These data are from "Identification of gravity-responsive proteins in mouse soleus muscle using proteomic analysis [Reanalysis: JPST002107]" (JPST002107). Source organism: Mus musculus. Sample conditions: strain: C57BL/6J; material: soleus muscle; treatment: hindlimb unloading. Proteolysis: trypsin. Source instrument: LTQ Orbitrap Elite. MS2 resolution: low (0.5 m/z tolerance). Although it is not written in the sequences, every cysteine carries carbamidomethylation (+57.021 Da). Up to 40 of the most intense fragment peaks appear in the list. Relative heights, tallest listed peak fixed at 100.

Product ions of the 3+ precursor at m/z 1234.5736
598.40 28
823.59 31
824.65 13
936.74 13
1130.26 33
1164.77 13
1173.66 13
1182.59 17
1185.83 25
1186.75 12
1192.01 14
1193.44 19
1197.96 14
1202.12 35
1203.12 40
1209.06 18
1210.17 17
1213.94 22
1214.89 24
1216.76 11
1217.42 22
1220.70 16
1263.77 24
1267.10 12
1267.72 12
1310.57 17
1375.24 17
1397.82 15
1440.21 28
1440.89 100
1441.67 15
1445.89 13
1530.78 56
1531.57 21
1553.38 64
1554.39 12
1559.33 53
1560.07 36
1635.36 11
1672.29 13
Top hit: TGDSGPAGPP[Oxidation]GPP[Oxidation]GPP[Oxidation]GP[Oxidation]PGPPSGGYDFSFLPQPPQEK
Chance of being right: 0.10
Close rivals: TGDSGPAGPP[Oxidation]GPPGP[Oxidation]P[Oxidation]GPP[Oxidation]GPPSGGYDFSFLPQPPQEK (confidence 0.10); TGDSGPAGPP[Oxidation]GPPGPP[Oxidation]GP[Oxidation]P[Oxidation]GPPSGGYDFSFLPQPPQEK (confidence 0.05)
Neutral mass: 3700.699 Da
Fragment matches (first sequence): 598.40 [y5]; 823.59 [y7]; 824.65 [y7 iso1]; 936.74 [y8]; 1193.44 [b27++]; 1214.89 [y23++]; 1440.21 [b31++]